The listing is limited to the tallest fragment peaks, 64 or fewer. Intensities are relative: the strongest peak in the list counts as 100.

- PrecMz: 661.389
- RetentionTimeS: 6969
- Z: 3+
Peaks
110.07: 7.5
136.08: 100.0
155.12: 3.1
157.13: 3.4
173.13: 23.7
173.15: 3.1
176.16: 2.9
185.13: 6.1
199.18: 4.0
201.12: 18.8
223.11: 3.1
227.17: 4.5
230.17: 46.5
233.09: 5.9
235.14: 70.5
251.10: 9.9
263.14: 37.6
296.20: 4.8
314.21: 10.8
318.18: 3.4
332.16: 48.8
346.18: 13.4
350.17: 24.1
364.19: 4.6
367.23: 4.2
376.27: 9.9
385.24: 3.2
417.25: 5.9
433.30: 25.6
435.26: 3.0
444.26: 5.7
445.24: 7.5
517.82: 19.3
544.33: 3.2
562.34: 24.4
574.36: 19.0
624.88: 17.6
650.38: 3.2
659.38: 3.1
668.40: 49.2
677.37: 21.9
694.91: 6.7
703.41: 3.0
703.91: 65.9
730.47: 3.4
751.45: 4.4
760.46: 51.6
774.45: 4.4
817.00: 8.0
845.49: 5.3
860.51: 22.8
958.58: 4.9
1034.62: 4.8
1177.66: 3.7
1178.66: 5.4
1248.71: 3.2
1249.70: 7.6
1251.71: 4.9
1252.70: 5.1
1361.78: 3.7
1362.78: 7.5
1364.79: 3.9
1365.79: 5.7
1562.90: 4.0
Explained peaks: {"y1": 376.27, "y2": 433.30, "y3": 562.34, "y4": 677.37, "y5": 1034.62, "y5++": 517.82, "y6++": 574.36, "y7++": 624.88, "y8++": 668.40, "y9++": 703.91, "y10++": 760.46, "y11++": 817.00, "y12++": 860.51, "b2": 263.14, "b3": 350.17, "y3-H2O": 544.33, "y8-H2O++": 659.38, "y9-H2O++": 694.91, "y10-H2O++": 751.45, "b3-H2O": 332.16, "b4-H2O": 445.24, "a2": 235.14, "internal-LA-CO": 157.13, "internal-SI-CO": 173.13, "internal-LA": 185.13, "internal-IL-CO": 199.18, "internal-SI": 201.12, "internal-YS-CO": 223.11, "internal-IL": 227.17, "internal-YS-H2O": 233.09, "internal-YS": 251.10, "internal-SIL-H2O": 296.20, "internal-SIL": 314.21, "internal-YSI-H2O": 346.18, "internal-YSI": 364.19, "internal-SILA": 385.24, "imm(Y)": 136.08, "tag ion": 230.17}
First choice: VYSILASTLK(tmt)DEGK(tmt)
Assignment confidence: 0.99
PTMs: a TMT 6/10/11-plex tag on K10 and a TMT 6/10/11-plex tag on K14
Molecular formula: C84[13C]8H154N18[15N]2O27
Share of listed intensity explained: 87%
Bond coverage: 12 of 13
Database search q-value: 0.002
Protein match: WD repeat-containing protein 1 (Wdr1, O88342)
Position in protein: 471-484
Species: Mus musculus
Neutral mass: 1981.145 Da
Residues the ladder does not order: V1-Y2

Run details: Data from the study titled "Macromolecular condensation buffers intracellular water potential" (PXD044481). In terms of species, the sample is from Mus musculus. Lysis in urea, Lys-C/trypsin digestion, TMT10plex labelling, pooled, basic pH reverse-phase fractionation into 18 fractions, nanoLC-MS/MS on Q Exactive Plus, data-dependent acquisition. The sample: material: primary lung fibroblasts; tmt channels: control, hypoosmotic, hyperosmotic, low temperature, high temperature (duplicates) mixed in one run. Digestion protease: trypsin. Fragmentation: HCD.